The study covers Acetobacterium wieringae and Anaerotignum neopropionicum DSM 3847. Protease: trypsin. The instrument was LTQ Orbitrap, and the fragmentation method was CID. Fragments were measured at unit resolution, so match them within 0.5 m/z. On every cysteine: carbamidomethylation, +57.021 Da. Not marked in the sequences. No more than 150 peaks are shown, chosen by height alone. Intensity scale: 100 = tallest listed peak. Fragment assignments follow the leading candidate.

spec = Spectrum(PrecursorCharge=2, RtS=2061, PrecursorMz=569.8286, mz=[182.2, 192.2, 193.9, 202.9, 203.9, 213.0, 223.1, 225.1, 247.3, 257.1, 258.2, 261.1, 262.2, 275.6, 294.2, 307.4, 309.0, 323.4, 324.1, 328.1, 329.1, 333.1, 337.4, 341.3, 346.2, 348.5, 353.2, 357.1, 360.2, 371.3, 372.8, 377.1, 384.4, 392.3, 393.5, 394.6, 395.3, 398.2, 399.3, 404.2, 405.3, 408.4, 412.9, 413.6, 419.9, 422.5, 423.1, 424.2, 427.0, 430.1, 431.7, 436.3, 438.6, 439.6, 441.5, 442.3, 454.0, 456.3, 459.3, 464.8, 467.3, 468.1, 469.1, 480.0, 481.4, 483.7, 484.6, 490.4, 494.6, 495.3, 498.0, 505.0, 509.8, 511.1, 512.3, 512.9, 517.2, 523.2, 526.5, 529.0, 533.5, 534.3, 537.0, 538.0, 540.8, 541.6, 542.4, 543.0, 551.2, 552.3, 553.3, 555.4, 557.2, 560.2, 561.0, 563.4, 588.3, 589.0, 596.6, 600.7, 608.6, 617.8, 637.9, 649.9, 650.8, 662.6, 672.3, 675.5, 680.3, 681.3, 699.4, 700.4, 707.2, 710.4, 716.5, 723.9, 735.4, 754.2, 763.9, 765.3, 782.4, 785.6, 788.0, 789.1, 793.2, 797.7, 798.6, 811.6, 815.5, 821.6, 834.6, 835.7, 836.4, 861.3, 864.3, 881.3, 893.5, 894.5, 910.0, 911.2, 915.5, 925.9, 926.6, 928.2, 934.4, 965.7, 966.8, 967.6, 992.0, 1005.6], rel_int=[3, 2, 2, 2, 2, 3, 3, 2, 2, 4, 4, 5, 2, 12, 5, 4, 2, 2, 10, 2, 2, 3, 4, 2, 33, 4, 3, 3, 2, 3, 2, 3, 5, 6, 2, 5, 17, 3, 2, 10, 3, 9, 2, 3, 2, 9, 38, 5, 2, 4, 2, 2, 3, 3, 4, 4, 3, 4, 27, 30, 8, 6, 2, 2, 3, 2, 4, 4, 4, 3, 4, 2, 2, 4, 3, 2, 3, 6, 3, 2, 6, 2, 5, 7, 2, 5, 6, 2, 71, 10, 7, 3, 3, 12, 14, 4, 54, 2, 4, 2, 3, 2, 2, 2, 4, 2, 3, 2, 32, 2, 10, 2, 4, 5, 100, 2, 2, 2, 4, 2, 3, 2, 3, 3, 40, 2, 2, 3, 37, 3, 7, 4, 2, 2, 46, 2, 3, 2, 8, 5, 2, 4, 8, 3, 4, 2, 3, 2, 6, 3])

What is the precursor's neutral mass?
Mass (neutral) 1137.643 Da, computed as (m/z − 1.00728) × 2.

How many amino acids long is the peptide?
10 amino acid residues.

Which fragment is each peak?
y3 = 346.2; y4 = 459.3; y5 = 588.3; y6 = 716.5; y7 = 815.5; y7^2 = 408.4; y8^2 = 464.8; b3 = 324.1; b4 = 423.1; b5 = 551.2; b6 = 680.3; b7 = 793.2; b8 = 864.3; y6-NH3 = 699.4; a4 = 395.3; precursor-H2O^2 = 561.0; b4+i = 424.2; b5+i = 552.3; b6+i = 681.3; y6-NH3+i = 700.4

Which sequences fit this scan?
[-17.0265]-QVIVQEIAQK - 99%